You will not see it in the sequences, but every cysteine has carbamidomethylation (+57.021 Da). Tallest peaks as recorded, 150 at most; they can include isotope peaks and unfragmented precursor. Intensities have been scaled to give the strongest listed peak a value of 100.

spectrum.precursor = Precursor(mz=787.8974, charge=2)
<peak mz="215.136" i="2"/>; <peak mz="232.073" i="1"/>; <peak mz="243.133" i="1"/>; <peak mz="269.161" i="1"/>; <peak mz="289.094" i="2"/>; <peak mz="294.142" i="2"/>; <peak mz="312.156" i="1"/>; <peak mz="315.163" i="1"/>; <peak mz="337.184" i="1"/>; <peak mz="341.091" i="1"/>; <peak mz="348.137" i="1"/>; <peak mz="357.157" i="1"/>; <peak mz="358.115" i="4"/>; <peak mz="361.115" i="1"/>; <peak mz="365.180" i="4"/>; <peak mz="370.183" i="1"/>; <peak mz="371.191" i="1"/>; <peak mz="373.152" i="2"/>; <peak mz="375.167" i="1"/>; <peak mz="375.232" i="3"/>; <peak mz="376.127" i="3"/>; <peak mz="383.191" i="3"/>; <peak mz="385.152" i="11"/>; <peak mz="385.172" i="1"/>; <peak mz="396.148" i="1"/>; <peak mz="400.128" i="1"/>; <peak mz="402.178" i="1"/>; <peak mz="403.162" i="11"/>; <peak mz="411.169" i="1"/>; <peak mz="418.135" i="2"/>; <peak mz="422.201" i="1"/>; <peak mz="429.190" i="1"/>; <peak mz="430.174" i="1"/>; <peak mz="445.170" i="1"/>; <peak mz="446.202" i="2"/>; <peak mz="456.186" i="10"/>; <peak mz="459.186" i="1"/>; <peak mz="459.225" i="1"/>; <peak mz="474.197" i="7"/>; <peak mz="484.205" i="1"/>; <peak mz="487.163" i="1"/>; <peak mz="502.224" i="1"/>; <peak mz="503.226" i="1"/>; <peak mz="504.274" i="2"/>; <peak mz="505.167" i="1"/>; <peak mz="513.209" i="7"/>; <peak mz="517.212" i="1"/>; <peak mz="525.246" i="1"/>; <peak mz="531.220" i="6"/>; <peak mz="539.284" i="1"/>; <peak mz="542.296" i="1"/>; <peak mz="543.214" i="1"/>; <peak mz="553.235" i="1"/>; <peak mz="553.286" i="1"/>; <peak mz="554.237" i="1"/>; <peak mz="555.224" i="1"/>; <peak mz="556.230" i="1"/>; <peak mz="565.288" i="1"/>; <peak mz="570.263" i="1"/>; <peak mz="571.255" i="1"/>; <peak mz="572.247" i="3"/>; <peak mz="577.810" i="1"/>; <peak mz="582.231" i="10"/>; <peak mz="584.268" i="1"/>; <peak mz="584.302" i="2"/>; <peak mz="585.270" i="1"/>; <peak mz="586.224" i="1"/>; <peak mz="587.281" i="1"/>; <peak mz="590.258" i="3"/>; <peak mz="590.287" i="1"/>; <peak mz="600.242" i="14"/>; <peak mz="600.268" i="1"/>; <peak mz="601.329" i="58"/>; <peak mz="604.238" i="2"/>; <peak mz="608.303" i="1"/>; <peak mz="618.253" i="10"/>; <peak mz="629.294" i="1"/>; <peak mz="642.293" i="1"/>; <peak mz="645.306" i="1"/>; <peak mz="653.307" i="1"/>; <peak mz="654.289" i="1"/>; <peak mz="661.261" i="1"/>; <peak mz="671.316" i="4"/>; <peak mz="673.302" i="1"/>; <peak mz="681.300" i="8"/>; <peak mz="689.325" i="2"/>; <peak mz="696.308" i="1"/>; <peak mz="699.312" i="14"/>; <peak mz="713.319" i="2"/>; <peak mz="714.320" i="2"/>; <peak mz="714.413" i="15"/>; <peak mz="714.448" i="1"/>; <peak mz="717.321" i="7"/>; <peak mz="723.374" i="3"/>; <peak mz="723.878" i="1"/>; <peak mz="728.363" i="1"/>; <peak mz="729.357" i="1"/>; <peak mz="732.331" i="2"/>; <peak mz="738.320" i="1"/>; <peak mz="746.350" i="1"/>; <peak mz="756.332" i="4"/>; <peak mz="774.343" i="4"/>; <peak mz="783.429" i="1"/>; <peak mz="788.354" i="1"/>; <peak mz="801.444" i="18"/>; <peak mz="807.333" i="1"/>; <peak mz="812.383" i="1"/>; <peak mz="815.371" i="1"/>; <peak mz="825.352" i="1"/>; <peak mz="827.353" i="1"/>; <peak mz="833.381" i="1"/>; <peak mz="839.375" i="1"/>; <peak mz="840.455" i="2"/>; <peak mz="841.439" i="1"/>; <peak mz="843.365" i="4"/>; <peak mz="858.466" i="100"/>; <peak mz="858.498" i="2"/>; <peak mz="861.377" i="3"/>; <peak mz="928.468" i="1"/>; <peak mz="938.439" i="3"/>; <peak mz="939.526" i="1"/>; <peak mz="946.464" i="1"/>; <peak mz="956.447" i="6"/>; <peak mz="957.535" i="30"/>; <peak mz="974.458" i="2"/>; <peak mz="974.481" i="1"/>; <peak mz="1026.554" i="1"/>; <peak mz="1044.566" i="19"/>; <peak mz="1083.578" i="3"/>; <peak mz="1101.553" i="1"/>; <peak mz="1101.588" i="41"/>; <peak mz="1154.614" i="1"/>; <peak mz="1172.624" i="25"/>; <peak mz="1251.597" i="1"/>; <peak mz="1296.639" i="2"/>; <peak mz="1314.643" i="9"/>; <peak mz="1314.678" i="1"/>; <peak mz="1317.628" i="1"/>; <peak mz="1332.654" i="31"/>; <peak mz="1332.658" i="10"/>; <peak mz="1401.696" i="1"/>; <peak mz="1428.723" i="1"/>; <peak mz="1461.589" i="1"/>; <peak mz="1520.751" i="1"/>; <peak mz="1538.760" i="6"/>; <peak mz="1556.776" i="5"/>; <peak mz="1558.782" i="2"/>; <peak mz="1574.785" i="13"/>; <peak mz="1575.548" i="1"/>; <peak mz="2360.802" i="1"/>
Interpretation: EICAGSVGSLPESIR
Match confidence: 0.99
Calculated mass: 1573.7770 Da; Mass error: +2.1 ppm; Share of listed intensity explained: 78%; Backbone bonds with an ion: 12 of 14; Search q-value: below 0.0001; From protein: Complement C3 (LOC113049641, A0A6P6K6U1); Position in protein: 1139-1153; Order not fixed by the main ion series: S13-R15
Labelled peaks:
a2	215.136
internal CA	232.073
b2	243.133
internal CAG	289.094
internal AGSV	315.163
a3	375.167
y3	375.232
internal CAGS	376.127
b3-18	385.152
internal ICAG	402.178
b3	403.162
a4	446.202
b4-18	456.186
b4	474.197
a5	503.226
y4	504.274
b5-18	513.209
b5	531.220
y11-18(2+)	542.296
y12-18(2+)	577.810
y5-17	584.302
a6	590.258
b6-18	600.242
y5	601.329
b6	618.253
a7	689.325
b7-18	699.312
y6	714.413
b7	717.321
y14(2+)	723.374
y14(2+) M+1	723.878
a8	746.350
b8-18	756.332
b8	774.343
y7-18	783.429
y7	801.444
a9	833.381
y8-18	840.455
y8-17	841.439
b9-18	843.365
y8	858.466
b9	861.377
y9-18	939.526
a10	946.464
b10-18	956.447
y9	957.535
b10	974.458
y10-18	1026.554
y10	1044.566
y11-18	1083.578
y11	1101.588
y12-18	1154.614
y12	1172.624
y13-18	1314.643
y13	1332.658
y14-17	1428.723
precursor	1574.785

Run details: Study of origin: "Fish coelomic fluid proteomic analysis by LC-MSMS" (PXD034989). Proteins were digested with trypsin. The instrument in this experiment was timsTOF Pro.